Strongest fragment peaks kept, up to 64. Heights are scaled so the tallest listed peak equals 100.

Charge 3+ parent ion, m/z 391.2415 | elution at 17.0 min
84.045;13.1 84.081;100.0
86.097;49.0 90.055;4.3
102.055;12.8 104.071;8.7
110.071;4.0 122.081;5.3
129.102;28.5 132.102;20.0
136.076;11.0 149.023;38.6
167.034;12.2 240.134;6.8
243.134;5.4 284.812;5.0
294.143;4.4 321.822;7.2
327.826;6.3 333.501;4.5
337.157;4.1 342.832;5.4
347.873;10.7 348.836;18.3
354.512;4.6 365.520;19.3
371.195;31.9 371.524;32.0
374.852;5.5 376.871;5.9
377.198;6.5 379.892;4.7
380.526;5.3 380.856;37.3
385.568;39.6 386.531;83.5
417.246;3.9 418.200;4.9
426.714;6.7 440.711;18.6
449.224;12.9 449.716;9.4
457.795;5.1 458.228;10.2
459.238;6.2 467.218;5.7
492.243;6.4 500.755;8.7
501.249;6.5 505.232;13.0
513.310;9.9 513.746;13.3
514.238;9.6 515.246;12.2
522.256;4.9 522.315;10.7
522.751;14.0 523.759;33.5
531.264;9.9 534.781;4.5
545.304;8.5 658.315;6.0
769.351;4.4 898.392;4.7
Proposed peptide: KEKLKQERL, 80%
Ions assigned:
132.102 → y1+
417.246 → y3+
545.304 → y4+
457.795 → y7++
522.315 → y8++
513.310 → y8-H2O++
240.134 → b2-H2O+
385.568 → precursor-NH3+++
84.045 → imm E-H2O
84.081 → imm K-NH3
86.097 → imm L/I
102.055 → imm E

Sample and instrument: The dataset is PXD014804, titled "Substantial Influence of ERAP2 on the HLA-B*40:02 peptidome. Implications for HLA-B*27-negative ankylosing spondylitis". Organism: Homo sapiens. Conditions of this sample: strain: HMy2.C1R transfected with HLA-B*40:02; material: B lymphoblastoid cells; extract: HLA class I-bound peptides (W6/32 immunoaffinity, acid elution). The peptides went into the measurement without being digested by a protease. The instrument in this experiment was Q Exactive; ions were fragmented by HCD.